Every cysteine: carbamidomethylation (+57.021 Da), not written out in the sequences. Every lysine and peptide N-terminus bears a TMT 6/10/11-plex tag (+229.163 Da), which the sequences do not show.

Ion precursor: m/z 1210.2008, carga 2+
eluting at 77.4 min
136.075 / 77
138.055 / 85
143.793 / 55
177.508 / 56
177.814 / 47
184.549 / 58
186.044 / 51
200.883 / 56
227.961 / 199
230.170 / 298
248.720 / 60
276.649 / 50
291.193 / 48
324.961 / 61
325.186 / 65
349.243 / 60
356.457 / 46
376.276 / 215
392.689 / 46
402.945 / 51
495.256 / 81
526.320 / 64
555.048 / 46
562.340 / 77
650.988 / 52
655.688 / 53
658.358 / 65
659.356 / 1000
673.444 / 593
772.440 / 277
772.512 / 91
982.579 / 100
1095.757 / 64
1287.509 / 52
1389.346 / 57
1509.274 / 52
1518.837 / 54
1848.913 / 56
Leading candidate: TVNDIPINSTVYTVPSLK - fairly confident
Modifications: only the fixed ones
Calculated mass: 2418.3776 Da
Error: +3.9 ppm
Intensity explained: 62%
Cleavages seen: 6 of 17
Organism: Drosophila melanogaster
Order not fixed by the main ion series: T1-D4, P6-I7, N8-T13, P15-L17
Explained peaks:
136.075 / 77 [Y immonium]
138.055 / 85 [?]
143.793 / 55 [?]
177.508 / 56 [?]
177.814 / 47 [?]
184.549 / 58 [?]
186.044 / 51 [?]
200.883 / 56 [?]
227.961 / 199 [?]
230.170 / 298 [intact tag]
248.720 / 60 [?]
276.649 / 50 [?]
291.193 / 48 [?]
324.961 / 61 [?]
325.186 / 65 [int PIN]
349.243 / 60 [?]
356.457 / 46 [?]
376.276 / 215 [y(1)]
392.689 / 46 [?]
402.945 / 51 [?]
495.256 / 81 [?]
526.320 / 64 [b(3)-H2O]
555.048 / 46 [?]
562.340 / 77 [?]
650.988 / 52 [?]
655.688 / 53 [?]
658.358 / 65 [?]
659.356 / 1000 [b(4)]
673.444 / 593 [y(4)]
772.440 / 277 [b(5)]
772.512 / 91 [y(5)]
982.579 / 100 [b(7)]
1095.757 / 64 [?]
1287.509 / 52 [?]
1389.346 / 57 [?]
1509.274 / 52 [?]
1518.837 / 54 [?]
1848.913 / 56 [?]

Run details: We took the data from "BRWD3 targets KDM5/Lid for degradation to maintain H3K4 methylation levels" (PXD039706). Species of origin: Drosophila melanogaster. Experimental condition: material: embryos; time: 18-24 h after egg laying; extract: anti-HA immunoprecipitation; mixed conditions: BRWD3-HA IP and Oregon-R control IP, 3 replicates each. The digest was prepared with trypsin. Peptides were fragmented with HCD and the spectra were recorded on Orbitrap Fusion.